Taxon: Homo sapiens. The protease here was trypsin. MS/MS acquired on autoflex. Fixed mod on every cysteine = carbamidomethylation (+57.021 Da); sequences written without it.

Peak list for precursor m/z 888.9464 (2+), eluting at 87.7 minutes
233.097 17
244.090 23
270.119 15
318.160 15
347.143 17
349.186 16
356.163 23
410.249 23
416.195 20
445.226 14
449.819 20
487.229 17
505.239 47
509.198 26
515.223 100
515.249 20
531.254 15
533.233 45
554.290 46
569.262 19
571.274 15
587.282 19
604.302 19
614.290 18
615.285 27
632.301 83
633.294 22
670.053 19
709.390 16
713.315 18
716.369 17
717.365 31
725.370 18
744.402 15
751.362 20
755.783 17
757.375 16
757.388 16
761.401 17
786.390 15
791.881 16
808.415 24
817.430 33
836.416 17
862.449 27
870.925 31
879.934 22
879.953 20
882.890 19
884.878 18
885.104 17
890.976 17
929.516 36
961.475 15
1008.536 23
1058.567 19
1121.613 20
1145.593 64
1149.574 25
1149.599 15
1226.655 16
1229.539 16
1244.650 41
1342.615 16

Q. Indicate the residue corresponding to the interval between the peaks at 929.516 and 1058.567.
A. The two peaks differ by 129.051; this matches glutamate (E), residue mass 129.043.

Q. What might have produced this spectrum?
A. SGTTWVSEIVYMIYK (very strong)

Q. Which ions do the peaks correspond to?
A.
505.239 → a5
515.223 → b5-H2O
533.233 → b5
554.290 → y4
614.290 → b6-H2O
632.301 → b6
717.365 → y5
757.388 → y12-H2O^2+
808.415 → y13-NH3^2+
836.416 → y14-H2O^2+
879.934 → prec-H2O^2+
929.516 → y7
961.475 → b9
1058.567 → y8
1145.593 → y9
1226.655 → y10-H2O
1244.650 → y10

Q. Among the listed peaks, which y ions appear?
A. y4, y5, y7, y8, y9 and y10.

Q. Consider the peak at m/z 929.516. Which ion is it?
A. That peak, m/z 929.516, is y7: the last 7 residues (IVYMIYK), charge 1+.

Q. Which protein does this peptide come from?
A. Sulfotransferase 1E1 (SULT1E1, P49888), residues 48 to 62.

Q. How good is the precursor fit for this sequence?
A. The calculated value is m/z 888.9475, and the resulting error is -1.2 ppm.